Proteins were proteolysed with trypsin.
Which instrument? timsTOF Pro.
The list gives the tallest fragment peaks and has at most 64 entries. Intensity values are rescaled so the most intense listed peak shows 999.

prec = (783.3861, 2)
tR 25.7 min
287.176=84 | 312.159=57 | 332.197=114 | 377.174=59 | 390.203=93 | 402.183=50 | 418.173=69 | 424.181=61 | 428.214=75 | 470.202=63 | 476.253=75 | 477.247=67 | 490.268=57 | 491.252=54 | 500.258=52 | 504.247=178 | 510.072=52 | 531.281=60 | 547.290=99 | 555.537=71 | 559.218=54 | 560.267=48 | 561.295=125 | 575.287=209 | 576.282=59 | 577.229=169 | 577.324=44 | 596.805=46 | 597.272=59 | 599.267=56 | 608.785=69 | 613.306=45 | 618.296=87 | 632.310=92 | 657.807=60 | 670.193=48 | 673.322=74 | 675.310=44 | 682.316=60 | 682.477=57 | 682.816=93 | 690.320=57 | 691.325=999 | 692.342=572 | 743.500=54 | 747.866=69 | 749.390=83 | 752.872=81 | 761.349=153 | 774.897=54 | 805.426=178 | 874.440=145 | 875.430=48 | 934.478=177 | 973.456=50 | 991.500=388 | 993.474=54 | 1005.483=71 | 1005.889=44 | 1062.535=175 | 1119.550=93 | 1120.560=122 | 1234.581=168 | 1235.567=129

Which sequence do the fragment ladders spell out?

The precursor's neutral mass is 1564.758 Da, given m/z 783.3861 and charge 2+.

y ions read from the C-terminal end; the starting point is water plus a proton (19.018):
y? 377.174: +358.156 = a gap, left open
y? 490.268: +113.094 = L/I
y? 561.295: +71.027 = A
y? 692.342: +131.047 = M
y? 805.426: +113.084 = L/I
y? 934.478: +129.052 = E
y? 991.500: +57.022 = G
y? 1062.535: +71.035 = A
y? 1119.550: +57.015 = G
y? 1234.581: +115.031 = possibly D
Remainder from the last y ion to MH+: 331.18 = a gap, left open

We read the b series from the N-terminus, starting from a proton (1.007):
b? 332.197: +331.190 = a gap, left open
b? 504.247: +172.050 = a gap (could be D + G, in either order)
b? 575.287: +71.040 = A
b? 632.310: +57.023 = G
b? 761.349: +129.039 = E
b? 874.440: +113.091 = L/I
b? 1005.483: +131.043 = M

Sequence with mass gaps: <331.190><115.031>GAGELMAL<358.156>. I and L are not distinguished.

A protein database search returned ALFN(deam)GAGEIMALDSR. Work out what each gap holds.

331.190: ALF, 331.190 by calculation
115.031: N(deam), 115.027 by calculation
358.156: DSR, 358.160 by calculation
Peptide mass: 1564.756 Da (calculated).

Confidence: near certain
Labelled peaks: {"b(3)": 332.197, "y(3)": 377.174, "a(5)": 476.253, "y(4)": 490.268, "b(5)": 504.247, "a(6)": 547.290, "y(11)++": 560.267, "y(5)": 561.295, "b(6)": 575.287, "y(12)-H2O++": 608.785, "b(7)": 632.310, "y(6)-NH3": 675.310, "y(13)-H2O++": 682.316, "y(13)-NH3++": 682.816, "y(13)++": 691.325, "y(6)": 692.342, "y(14)++": 747.866, "b(8)": 761.349, "y(7)": 805.426, "b(9)": 874.440, "y(8)": 934.478, "y(9)": 991.500, "b(10)": 1005.483, "y(10)": 1062.535, "y(11)": 1119.550, "y(11) iso1": 1120.560, "y(12)": 1234.581}